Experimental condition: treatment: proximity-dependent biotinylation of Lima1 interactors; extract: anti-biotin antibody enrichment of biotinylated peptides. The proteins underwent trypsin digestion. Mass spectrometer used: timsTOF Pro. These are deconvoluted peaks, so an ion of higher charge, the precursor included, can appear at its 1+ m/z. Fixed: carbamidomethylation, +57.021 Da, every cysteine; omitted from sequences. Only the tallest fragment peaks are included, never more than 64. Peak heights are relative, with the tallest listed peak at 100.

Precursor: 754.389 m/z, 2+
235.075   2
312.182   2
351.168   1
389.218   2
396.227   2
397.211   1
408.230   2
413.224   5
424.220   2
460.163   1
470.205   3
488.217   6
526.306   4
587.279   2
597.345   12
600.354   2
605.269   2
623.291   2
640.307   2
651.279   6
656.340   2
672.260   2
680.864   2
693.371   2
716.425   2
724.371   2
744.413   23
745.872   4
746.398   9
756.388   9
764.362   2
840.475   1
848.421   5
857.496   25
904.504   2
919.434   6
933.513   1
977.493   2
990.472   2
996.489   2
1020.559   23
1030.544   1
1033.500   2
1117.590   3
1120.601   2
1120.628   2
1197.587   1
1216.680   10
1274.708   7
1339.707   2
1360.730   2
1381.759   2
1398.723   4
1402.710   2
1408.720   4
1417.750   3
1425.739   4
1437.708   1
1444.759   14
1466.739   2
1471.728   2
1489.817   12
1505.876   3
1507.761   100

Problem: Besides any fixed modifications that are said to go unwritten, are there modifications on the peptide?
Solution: Yes, as follows: oxidation on M1.

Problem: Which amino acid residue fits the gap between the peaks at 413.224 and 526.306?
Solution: The peaks are 113.082 apart, matching leucine or isoleucine (L/I) with residue mass 113.084.

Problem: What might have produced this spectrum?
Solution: M(ox)SGPVYIFAITHR - 99%

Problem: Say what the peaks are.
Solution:
413.224  y3
526.306  y4
597.345  y5
744.413  y6
857.496  y7
1020.559  y8
1216.680  y10
1360.730  y12
680.864  y12(2+)
235.075  b2
488.217  b5
651.279  b6
764.362  b7
840.475  y7-17
424.220  b5-64
470.205  b5-18
587.279  b6-64
745.872  precursor-17(2+)
1507.761  precursor

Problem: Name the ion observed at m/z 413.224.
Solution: For m/z 413.224, the assignment is y3: the last 3 residues (THR), charge 1+.

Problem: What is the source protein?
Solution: TELO2-interacting protein 2 (Tti2, Q8BGV4), residues 147 to 159.

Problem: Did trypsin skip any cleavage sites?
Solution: No missed cleavages.

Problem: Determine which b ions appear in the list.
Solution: b2, b5, b6 and b7.